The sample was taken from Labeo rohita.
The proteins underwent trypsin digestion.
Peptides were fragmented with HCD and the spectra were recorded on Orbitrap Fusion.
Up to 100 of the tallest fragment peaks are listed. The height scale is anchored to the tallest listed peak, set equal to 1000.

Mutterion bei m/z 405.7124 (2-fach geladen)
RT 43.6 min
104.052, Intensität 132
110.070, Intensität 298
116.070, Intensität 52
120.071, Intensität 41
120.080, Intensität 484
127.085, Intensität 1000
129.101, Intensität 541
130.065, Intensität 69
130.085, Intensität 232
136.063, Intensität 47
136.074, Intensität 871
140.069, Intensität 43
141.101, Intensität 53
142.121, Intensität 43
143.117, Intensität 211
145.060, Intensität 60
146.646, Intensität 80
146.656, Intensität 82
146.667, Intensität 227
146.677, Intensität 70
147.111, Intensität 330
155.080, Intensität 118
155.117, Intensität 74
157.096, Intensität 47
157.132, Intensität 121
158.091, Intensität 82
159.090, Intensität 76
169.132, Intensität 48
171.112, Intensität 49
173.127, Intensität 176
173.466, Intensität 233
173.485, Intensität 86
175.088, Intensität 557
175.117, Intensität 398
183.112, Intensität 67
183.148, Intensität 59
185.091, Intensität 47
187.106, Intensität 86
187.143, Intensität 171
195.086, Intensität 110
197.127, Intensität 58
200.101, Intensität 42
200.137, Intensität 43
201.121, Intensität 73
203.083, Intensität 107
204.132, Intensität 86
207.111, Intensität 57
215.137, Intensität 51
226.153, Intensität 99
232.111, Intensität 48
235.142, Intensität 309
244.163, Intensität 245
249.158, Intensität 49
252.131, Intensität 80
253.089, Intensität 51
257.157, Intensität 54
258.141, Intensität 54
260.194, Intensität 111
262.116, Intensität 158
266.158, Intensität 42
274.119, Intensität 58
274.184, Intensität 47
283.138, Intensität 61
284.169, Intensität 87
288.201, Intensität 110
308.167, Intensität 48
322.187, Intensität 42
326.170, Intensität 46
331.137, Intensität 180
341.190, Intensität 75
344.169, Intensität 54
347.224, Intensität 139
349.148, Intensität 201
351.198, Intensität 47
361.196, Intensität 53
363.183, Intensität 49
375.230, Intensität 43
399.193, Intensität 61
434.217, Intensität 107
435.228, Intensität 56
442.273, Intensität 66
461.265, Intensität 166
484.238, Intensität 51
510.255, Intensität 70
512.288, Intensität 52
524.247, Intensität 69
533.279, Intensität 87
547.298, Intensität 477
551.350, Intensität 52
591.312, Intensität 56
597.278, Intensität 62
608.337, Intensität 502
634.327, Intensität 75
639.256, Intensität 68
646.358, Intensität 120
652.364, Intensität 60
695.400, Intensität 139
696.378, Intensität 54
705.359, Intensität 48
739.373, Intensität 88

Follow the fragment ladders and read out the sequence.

Precursor: m/z 405.7124; charge: 2+; neutral mass: 809.410 Da.

Take water plus a proton (19.018) as the start and read the y series from the C-terminus:
y1 147.111: +128.093 = K
y2 260.194: +113.083 = L/I
y3 347.224: +87.030 = S
y4 461.265: +114.041 = N
y5 608.337: +147.072 = F
y6 739.373: +131.036 = M
Delta mass, final y ion to intact peptide (MH+): 71.04 = A

The matched peptide is AMFNSLK, calculated mass 809.411 Da. The masses do not tell L from I, so that choice is not read from the ladders.

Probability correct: 99%
Ions assigned: 104.052 immonium M | 120.080 immonium F | 129.101 y1-H2O | 130.085 y1-NH3 | 147.111 y1 | 175.088 a2 | 203.083 b2 | 260.194 y2 | 331.137 FNS-H2O internal | 347.224 y3 | 349.148 FNS internal | 461.265 y4 | 591.312 y5-NH3 | 608.337 y5 | 739.373 y6